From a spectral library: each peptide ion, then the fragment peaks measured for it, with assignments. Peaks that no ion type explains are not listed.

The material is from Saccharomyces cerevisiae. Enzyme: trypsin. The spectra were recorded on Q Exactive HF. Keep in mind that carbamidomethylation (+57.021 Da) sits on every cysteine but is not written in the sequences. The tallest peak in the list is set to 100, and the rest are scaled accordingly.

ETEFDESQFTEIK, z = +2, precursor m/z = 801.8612
120.081 = 100 (imm F)
129.102 = 54 (y1-H2O)
147.113 = 39 (y1)
203.103 = 34 (a2)
213.087 = 79 (b2-H2O)
231.098 = 42 (b2)
260.197 = 30 (y2)
342.128 = 22 (b3-H2O)
371.229 = 17 (y3-H2O)
490.288 = 29 (y4)
637.354 = 19 (y5)
852.445 = 21 (y7)
1096.516 = 20 (y9)
Chance of being right: 99%

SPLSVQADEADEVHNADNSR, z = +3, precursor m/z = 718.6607
157.097 = 61 (a2)
175.119 = 22 (y1)
183.149 = 24 (internal-PL-CO)
185.092 = 63 (b2)
201.123 = 8 (internal-LS)
211.144 = 19 (internal-PL)
228.134 = 27 (internal-VQ)
245.077 = 31 (internal-DE)
252.110 = 10 (internal-HN)
280.165 = 57 (b3-H2O)
298.176 = 43 (b3)
315.166 = 11 (internal-SVQ)
316.114 = 19 (internal-ADE)
359.166 = 21 (y3-NH3)
367.197 = 49 (b4-H2O)
376.194 = 85 (y3)
385.208 = 9 (b4)
407.184 = 25 (y7++)
466.268 = 8 (b5-H2O)
491.220 = 20 (y4)
562.258 = 38 (y5)
659.273 = 11 (y6-NH3)
676.300 = 99 (y6)
796.329 = 19 (y7-NH3)
813.359 = 100 (y7)
912.431 = 47 (y8)
1041.467 = 38 (y9)
1156.495 = 34 (y10)
1227.530 = 36 (y11)
1471.609 = 11 (y13)
1542.635 = 25 (y14)
Chance of being right: 99%

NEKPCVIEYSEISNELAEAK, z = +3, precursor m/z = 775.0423
199.071 = 34 (internal-SE-H2O)
202.082 = 37 (internal-SN)
215.139 = 42 (internal-IE-CO)
217.082 = 43 (internal-SE)
218.150 = 65 (y2)
226.082 = 22 (b2-H2O)
243.133 = 31 (internal-IE)
244.093 = 55 (b2)
258.090 = 79 (internal-PC)
329.182 = 63 (y3-H2O)
330.165 = 66 (y3-NH3)
347.193 = 29 (y3)
357.157 = 85 (internal-PCV)
418.229 = 70 (y4)
444.210 = 30 (internal-EISN)
470.246 = 38 (internal-PCVI)
531.312 = 39 (y5)
599.286 = 33 (internal-PCVIE)
629.271 = 24 (b5)
728.337 = 77 (b6)
841.423 = 47 (b7)
861.431 = 100 (y8)
970.466 = 55 (b8)
974.515 = 43 (y9)
1103.555 = 20 (y10)
1190.593 = 28 (y11)
Chance of being right: 99%

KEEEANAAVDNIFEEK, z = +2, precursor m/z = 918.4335
129.102 = 100 (y1-H2O)
147.113 = 45 (y1)
158.092 = 10 (internal-AN-CO)
186.088 = 10 (internal-AN)
200.140 = 12 (internal-NI-CO)
228.134 = 12 (internal-NI)
230.077 = 13 (internal-DN)
240.134 = 44 (b2-H2O)
257.124 = 13 (internal-ANA)
258.144 = 49 (b2)
276.155 = 37 (y2)
329.143 = 14 (internal-VDN)
369.177 = 22 (b3-H2O)
387.187 = 64 (b3)
552.266 = 54 (y4)
587.261 = 11 (b5)
744.347 = 11 (a7)
772.349 = 12 (b7)
779.394 = 11 (y6)
Chance of being right: 98%